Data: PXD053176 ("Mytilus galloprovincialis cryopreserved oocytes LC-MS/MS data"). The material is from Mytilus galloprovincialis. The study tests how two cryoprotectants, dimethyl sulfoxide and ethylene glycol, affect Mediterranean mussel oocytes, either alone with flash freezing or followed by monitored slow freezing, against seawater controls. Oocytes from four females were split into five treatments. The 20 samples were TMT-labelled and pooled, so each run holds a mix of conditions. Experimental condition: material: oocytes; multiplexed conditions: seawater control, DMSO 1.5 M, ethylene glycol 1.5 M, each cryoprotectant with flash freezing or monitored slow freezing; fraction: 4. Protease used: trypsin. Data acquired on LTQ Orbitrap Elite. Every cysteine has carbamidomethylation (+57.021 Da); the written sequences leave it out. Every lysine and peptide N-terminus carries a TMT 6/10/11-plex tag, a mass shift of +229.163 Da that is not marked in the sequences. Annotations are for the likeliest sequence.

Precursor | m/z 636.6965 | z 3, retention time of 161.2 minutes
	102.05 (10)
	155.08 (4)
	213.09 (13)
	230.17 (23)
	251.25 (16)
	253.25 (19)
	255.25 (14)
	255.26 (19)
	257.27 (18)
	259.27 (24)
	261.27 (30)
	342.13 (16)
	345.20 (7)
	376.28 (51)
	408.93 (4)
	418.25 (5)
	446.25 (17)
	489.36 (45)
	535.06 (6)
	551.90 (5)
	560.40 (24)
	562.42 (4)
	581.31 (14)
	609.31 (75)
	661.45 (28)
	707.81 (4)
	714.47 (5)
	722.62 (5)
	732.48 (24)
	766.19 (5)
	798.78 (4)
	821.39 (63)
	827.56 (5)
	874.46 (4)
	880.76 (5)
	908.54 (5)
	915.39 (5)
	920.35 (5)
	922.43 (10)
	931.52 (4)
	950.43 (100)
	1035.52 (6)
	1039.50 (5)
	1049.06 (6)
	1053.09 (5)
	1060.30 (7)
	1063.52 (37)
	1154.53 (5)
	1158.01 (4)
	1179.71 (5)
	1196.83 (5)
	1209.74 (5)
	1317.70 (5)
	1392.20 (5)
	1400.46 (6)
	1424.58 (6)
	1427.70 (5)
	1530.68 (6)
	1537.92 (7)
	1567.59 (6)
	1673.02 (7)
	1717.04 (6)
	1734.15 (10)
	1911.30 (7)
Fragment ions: 102.05 (imm(E)), 213.09 (internal-PD), 230.17 (intact tag), 342.13 (internal-PDE), 345.20 (b1), 376.28 (y1), 418.25 (a2), 446.25 (b2), 489.36 (y2), 560.40 (y3), 581.31 (a3), 609.31 (b3), 661.45 (y4), 714.47 (y5-H2O), 732.48 (y5), 821.39 (b5), 827.56 (y6-H2O), 922.43 (a6), 950.43 (b6), 1035.52 (a7), 1063.52 (b7)
Candidate sequences:
1. DTYPDELLATALK | 99%
Modifications: only the fixed ones
Calculated monoisotopic mass: 1907.0657 Da
Explained intensity: 63%
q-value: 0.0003
Order not fixed by the main ion series: P4-D5